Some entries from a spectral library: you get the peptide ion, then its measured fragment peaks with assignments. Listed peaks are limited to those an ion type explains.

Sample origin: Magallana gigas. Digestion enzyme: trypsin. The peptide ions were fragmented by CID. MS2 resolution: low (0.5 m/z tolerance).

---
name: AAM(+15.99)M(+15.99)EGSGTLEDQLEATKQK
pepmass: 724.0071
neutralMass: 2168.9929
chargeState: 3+
mz: [566.21, 677.04, 700.67, 710.21, 802.97, 867.77, 941.29, 945.63, 1014.78]
intensity: [50, 999, 172, 37, 271, 188, 497, 22, 109]
assignment: ["b5", "y18+++ or b13++", "y19+++", "b7", "y15++", "y16++", "y17++", "y8", "y18++"]
Confidence: secure, 99%

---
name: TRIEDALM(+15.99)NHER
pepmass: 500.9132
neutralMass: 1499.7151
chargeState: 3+
mz: [175.11, 258.24, 408.34, 443.77, 474.03, 483.39, 484.34, 555.40, 556.43, 615.38, 616.37, 664.06, 685.27, 686.36, 687.51, 702.35, 703.24, 799.44, 800.38]
intensity: [111, 82, 114, 999, 587, 404, 100, 348, 82, 676, 128, 212, 54, 311, 108, 269, 62, 221, 69]
assignment: ["y1", "b2", "y6++", "y7++", "b8++", "b4-NH3", "b4-NH3 isotope", "y4", "y4 isotope", "b5", "b5 isotope", "b11++", "y5-NH3", "b6", "b6 isotope", "y5", "y5 isotope", "b7", "b7 isotope"]
Confidence: secure, 99%

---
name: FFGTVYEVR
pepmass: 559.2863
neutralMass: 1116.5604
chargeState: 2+
mz: [175.22, 267.24, 274.21, 295.09, 352.25, 403.36, 435.16, 453.24, 454.37, 534.27, 535.33, 549.30, 550.39, 566.41, 665.46, 666.52, 697.39, 715.24, 766.51, 805.55, 806.64, 823.52, 824.52, 826.36, 844.33, 943.43, 970.56]
intensity: [23, 229, 115, 215, 32, 68, 44, 84, 14, 282, 45, 53, 770, 37, 216, 21, 33, 26, 82, 59, 15, 999, 77, 45, 33, 32, 28]
assignment: ["y1", "a2", "y2", "b2", "b3", "y3", "b4-H2O", "b4", "b4 isotope", "b5-H2O", "b5-H2O isotope", "y4-NH3", "p-H2O++", "y4", "y5", "y5 isotope", "b6-H2O", "b6", "y6", "y7-H2O", "y7-H2O isotope", "y7", "y7 isotope", "b7-H2O", "b7", "b8", "y8"]
Confidence: secure, 99%